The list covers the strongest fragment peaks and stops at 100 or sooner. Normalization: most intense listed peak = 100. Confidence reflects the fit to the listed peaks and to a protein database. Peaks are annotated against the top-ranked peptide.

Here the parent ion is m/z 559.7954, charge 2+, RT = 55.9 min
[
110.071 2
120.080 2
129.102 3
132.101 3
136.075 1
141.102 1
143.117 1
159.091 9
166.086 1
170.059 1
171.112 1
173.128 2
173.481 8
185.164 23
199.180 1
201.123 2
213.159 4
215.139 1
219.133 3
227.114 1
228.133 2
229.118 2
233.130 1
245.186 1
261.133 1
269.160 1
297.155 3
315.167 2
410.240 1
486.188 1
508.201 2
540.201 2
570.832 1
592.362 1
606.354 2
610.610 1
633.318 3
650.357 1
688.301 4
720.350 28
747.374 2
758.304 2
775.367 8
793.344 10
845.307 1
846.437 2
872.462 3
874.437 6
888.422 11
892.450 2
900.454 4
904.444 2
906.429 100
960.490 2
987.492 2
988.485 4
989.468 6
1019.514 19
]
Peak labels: [(132.10, "y1"), (219.13, "y2"), (633.32, "y5"), (720.35, "y6"), (906.43, "y7"), (1019.51, "y8"), (213.16, "b2"), (900.45, "b7"), (987.49, "b8"), (201.12, "y2-H2O"), (888.42, "y7-H2O"), (185.16, "a2"), (872.46, "a7"), (159.09, "imm(W)")]
Sequences that fit:
1) VLWSREESL [very high, 99%]
Mods: none
Elemental formula: C50H79N13O16
Precursor error: -0.5 ppm
Matched intensity: 67%
Cleavages seen: 6 of 8
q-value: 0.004
From protein: ER membrane protein complex subunit 1 (EMC1, Q8N766)
Measured neutral mass: 1117.576 Da
Residues the ladder does not order: R5-E7

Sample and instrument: Organism: Homo sapiens. Conditions of this sample: run type: fraction series; strain: SK-N-MC expressing HLA-A*02:01; material: cells; health: Ewing sarcoma; treatment: untreated; extract: HLA class I peptides (bb7.2 immunoprecipitation); fraction: 10. No enzymatic digestion preceded the measurement of these peptides. Instrument of acquisition: Orbitrap Fusion.